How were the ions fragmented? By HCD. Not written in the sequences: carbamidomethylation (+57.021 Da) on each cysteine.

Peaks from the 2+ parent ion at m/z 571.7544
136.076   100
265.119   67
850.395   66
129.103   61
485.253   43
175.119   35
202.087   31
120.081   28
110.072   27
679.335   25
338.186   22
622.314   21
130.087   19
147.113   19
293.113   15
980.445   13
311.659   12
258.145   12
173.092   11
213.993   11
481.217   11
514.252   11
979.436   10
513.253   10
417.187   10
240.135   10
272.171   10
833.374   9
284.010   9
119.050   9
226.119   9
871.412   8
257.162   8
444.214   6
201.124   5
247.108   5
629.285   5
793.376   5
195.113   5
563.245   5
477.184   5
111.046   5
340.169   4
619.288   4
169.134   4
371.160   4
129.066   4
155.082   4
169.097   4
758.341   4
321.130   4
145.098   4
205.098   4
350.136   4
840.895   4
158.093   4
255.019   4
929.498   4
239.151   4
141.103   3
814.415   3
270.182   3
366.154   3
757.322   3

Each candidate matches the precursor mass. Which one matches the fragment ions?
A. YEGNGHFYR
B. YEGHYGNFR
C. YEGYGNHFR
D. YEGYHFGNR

A, that is, YEGNGHFYR.

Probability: 99%
Fragment annotation:
immonium H	110.072
immonium F	120.081
immonium Y	136.076
y1-NH3	158.093
y1	175.119
a2	265.119
b2	293.113
y4 2+	311.659
y2	338.186
y5 2+	340.169
b3	350.136
GNGH internal	366.154
y7-NH3 2+	417.187
y8-H2O 2+	481.217
y3	485.253
precursor-NH3 2+	563.245
y4	622.314
y5	679.335
y6	793.376
y7-NH3	833.374
y7	850.395
y8	979.436
y8 isotope	980.445